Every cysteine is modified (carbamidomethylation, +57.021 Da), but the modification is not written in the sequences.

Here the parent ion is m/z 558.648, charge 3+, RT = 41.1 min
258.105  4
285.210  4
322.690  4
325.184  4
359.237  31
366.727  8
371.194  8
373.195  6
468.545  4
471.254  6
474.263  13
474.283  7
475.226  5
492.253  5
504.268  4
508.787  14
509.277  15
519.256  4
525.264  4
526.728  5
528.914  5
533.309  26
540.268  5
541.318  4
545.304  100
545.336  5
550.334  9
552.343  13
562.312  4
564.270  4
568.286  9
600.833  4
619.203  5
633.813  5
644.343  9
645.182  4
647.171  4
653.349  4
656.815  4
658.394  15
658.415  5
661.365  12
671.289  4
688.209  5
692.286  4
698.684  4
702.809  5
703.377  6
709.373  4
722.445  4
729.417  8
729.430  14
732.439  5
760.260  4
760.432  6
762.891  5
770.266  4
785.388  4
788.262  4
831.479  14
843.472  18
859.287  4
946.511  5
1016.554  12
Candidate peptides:
  KLYQQVANAIADAIR, 99%
Modifications: none
Elemental formula: C74H124N22O22
Monoisotopic mass: 1672.9261 Da
Explained intensity: 57%
What each peak is: y3 359.237, internal AIAD 371.194, y4 474.263, b9++ 508.787, internal YQQV 519.256, b4 533.309, y5 545.304, y11-H2O++ 562.312, b11++ 600.833, b5-NH3 644.343, y6 658.394, b5 661.365, y7 729.430, a6 732.439, b6 760.432, b7 831.479, y8 843.472, b9 1016.554

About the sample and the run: The specimen is from Caulobacter vibrioides NA1000. Conditions of this sample: strain: NA1000; material: whole cells. The peptides come from proteins digested with trypsin. MS instrument: timsTOF Pro.